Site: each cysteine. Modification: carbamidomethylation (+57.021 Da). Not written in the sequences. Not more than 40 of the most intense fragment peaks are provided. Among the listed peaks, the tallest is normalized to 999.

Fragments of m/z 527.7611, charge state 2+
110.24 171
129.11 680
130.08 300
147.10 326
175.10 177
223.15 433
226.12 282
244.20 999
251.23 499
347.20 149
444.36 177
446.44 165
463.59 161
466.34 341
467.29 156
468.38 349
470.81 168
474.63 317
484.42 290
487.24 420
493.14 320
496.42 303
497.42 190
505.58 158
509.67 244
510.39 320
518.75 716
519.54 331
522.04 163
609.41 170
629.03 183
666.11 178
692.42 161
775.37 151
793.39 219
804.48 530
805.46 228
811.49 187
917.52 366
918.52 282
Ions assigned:
244.20,y2
518.75,parent-18(2+)
129.11,y1-18
804.48,y7
251.23,b2
223.15,a2
917.52,y8
147.10,y1
805.46,y7 M+1
793.39,b7-18
811.49,b7
609.41,b5
446.44,y4
692.42,b6-18
347.20,b3-18
Suggested sequence: HLNDETTPK
Reliability: confident, 99%
Monoisotopic mass: 1053.5091 Da
Error: -1.4 ppm
Cleavages seen: 5 of 8
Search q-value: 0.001

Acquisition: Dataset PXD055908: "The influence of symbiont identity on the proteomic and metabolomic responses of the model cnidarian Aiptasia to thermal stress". Source organism: Exaiptasia diaphana. Experimental condition: material: host tissue fraction (symbionts removed). Peptides were generated by digestion with trypsin. Instrument: Orbitrap Fusion Lumos, HCD. Expect fragment mass errors of up to 0.5 m/z.